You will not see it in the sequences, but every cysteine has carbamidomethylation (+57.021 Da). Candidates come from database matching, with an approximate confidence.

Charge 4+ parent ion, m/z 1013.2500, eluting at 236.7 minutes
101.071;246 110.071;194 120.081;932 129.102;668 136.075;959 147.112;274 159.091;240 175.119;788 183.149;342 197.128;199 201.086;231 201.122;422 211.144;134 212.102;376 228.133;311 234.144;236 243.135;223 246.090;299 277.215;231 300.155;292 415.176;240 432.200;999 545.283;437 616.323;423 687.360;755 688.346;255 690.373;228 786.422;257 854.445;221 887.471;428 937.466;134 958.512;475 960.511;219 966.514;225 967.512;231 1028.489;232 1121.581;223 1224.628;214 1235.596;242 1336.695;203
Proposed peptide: VTEELWQAALSTLNPNPTDSCPLYLNYATVAALPCR at M+1
ID confidence: fair, 80%
Peak annotations: 101.071 imm Q | 136.075 imm Y | 159.091 imm W | 175.119 y1 | 183.149 internal PL-CO | 201.122 b2 | 211.144 internal PL | 212.102 internal NP | 228.133 internal LN | 243.135 internal EL | 300.155 y5-NH3++ | 415.176 y3-NH3 | 432.200 y3 | 545.283 y4 | 616.323 y5 | 687.360 y6 | 786.422 y7 | 887.471 y8 | 958.512 y9 | 1028.489 b9 | 1121.581 y10 | 1235.596 y11

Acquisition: The sample material stems from Homo sapiens. Digestion protease: trypsin. The technique used to fragment the peptides was HCD.